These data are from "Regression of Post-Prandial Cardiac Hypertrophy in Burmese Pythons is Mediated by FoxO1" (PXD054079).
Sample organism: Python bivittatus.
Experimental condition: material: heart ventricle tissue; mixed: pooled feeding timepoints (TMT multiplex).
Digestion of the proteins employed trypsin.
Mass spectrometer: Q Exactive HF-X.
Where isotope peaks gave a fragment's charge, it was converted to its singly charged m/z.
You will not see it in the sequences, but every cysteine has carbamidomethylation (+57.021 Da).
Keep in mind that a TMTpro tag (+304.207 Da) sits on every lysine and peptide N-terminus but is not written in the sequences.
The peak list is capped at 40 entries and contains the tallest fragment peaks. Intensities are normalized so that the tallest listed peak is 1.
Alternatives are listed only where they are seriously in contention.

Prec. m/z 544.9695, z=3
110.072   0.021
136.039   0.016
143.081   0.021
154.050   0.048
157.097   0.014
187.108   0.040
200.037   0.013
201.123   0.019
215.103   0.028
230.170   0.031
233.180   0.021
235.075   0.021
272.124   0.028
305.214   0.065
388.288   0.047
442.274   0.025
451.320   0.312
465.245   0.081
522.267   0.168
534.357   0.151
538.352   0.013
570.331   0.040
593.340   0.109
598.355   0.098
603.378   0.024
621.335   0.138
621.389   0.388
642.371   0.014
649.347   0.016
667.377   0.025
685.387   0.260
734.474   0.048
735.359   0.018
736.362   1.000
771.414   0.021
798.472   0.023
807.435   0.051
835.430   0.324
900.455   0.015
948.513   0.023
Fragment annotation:
451.320  y1
598.355  y2
685.387  y3
798.472  y4
465.245  b1
522.267  b2
621.335  b3
736.362  b4
835.430  b5
948.513  b6
534.357  y2-CH4SO
621.389  y3-CH4SO
667.377  y3-H2O
734.474  y4-CH4SO
593.340  a3
807.435  a5
157.097  int(GV)
187.108  int(VD-CO)
201.123  int(IS)
215.103  int(VD)
235.075  int(SM(+15.99))
272.124  int(GVD)
305.214  tag ion
Peptide call: CGVDVISM(+15.99)K
Conf.: almost certain
Calculated monoisotopic mass: 1631.8872 Da
Share of listed intensity explained: 89%
Bond coverage: 8 of 8
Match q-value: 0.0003
Order not fixed by the main ion series: none